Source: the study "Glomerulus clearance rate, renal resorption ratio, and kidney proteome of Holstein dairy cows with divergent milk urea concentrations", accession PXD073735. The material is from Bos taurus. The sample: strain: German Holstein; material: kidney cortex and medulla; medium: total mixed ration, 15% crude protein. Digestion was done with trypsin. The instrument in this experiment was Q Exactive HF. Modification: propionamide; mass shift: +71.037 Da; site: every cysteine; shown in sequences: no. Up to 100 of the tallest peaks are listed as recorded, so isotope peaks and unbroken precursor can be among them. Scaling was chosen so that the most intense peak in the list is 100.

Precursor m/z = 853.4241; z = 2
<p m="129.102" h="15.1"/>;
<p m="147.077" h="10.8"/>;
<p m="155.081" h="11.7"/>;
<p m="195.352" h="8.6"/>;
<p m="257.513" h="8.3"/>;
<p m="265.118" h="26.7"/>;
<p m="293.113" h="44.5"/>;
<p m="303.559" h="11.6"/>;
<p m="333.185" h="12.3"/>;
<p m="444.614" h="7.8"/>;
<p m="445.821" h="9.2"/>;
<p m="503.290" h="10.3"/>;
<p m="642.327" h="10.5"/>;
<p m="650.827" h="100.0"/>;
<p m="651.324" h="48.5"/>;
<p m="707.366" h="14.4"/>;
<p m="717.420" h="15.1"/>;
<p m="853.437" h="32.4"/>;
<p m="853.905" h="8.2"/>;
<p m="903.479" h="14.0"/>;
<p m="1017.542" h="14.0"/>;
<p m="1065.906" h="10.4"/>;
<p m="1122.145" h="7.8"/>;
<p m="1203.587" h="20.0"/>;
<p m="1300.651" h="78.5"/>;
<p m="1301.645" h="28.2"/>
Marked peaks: 333.185 y3; 503.290 y5; 717.420 y7; 903.479 y9; 1017.542 y10; 1203.587 y12; 1300.651 y13; 650.827 y13²⁺; 707.366 y14²⁺; 293.113 b2; 265.118 a2; 155.081 int PG; 651.324 y13²⁺ M+1; 1301.645 y13 M+1
Leading candidate: EYLPGENADTLGLTGR
Match confidence: 99%
Other contenders: none found
Calculated monoisotopic mass: 1704.8319 Da | Precursor error: +1.0 ppm | Cleavage: one end was not made by the enzyme | Order not shown by the fragments: E1-Y2, G5-E6, A8-D9, T10-L11, G12-L13, T14-R16